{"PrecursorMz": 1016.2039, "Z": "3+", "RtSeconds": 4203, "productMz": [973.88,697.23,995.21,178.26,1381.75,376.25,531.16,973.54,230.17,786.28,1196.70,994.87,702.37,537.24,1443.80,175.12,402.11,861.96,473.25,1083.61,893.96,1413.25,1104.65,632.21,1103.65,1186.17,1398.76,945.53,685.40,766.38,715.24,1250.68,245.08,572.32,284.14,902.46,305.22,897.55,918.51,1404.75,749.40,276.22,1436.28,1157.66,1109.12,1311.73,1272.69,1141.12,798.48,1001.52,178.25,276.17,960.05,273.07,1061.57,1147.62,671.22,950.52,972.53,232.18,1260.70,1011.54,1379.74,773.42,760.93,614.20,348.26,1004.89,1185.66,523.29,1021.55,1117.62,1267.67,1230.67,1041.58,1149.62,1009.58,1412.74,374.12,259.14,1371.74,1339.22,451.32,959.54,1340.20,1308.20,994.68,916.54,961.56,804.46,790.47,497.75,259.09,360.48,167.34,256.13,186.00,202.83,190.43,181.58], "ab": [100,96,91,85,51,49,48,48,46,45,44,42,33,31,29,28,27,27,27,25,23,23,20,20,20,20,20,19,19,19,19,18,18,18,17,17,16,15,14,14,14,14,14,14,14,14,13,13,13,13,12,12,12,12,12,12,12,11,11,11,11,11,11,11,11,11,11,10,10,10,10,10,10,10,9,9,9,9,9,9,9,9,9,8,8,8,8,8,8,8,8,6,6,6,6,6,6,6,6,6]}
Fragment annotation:
* 175.12 = y1 +R
* 276.17 = y2 +T
* 537.24 = y5 +GGM[Oxidation]
* 749.40 = y7 +LV
* 961.56 = y9 +VI
* 1147.62 = y11 +GE
* 1260.70 = y12 +I
* 1141.12 = y19^2+
* 376.25 = b1 +[TMTpro]-A
* 523.29 = b2 +M[Oxidation]
* 766.38 = b4 +QD
* 893.96 = b11^2+
* 1149.62 = b16^2+
* 259.14 = y2-NH3
* 473.25 = y5-CH4SO
* 572.32 = y6-CH4SO
* 685.40 = y7-CH4SO
* 798.48 = y8-CH4SO
* 897.55 = y9-CH4SO
* 1083.61 = y11-CH4SO
* 1196.70 = y12-CH4SO
* 1311.73 = y13-CH4SO
* 1398.76 = y14-CH4SO
* 1109.12 = y19-CH4SO^2+
* 702.37 = b4-CH4SO
* 773.42 = b5-CH4SO
* 902.46 = b6-CH4SO
* 1001.52 = b7-CH4SO
* 348.26 = a1
* 994.87 = precursor-CH4SO^3+
* 305.22 = tag ion
* 995.21 = precursor-CH4SO^3+ isotope
First choice: [TMTpro]-AM[Oxidation]QDAEVSK[TMTpro]SDIGEVILVGGM[Oxidation]TR
Match confidence: 0.90
Mods: a TMTpro tag on the N-terminus, oxidation on M2, a TMTpro tag on K9 and oxidation on M21 | Backbone bonds with an ion: 10 of 22 | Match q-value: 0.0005 | Organism: Mus musculus | Observed mass: 3045.590 Da | Order taken from the database: Q3-D4, A5-D11, G13-E14, V15-I16, L17-V18, G19-M21

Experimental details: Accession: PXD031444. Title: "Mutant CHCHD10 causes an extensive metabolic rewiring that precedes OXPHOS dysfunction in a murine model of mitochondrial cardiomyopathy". Taxonomy: Mus musculus. Sample details: material: heart. Proteolysis: trypsin. How were the spectra acquired? On Orbitrap Fusion Lumos, using HCD.